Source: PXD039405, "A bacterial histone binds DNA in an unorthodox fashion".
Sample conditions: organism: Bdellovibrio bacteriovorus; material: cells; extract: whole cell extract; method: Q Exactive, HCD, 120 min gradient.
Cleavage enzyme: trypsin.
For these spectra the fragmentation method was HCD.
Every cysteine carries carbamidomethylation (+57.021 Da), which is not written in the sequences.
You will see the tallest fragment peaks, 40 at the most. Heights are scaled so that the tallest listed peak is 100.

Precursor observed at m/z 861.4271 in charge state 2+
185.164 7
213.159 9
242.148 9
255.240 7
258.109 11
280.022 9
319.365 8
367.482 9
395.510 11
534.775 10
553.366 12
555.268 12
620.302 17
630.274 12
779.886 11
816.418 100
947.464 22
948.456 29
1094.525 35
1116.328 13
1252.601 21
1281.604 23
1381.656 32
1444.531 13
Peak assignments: 185.164 = a2, 213.159 = b2, 242.148 = internal LQ, 258.109 = internal QE, 620.302 = y6, 816.418 = y8, 947.464 = y9, 1094.525 = y10, 1252.601 = y12, 1381.656 = y13
Peptide matches: {"VLQEGTFMPVGATESR": "90%"}
Modified residues: none; Molecular formula: C74H120N20O25S; Theoretical neutral mass: 1720.8454 Da; Mass error: -3.4 ppm; Intensity explained: 59%; Cleavages seen: 7 of 15; Observed mass: 1720.840 Da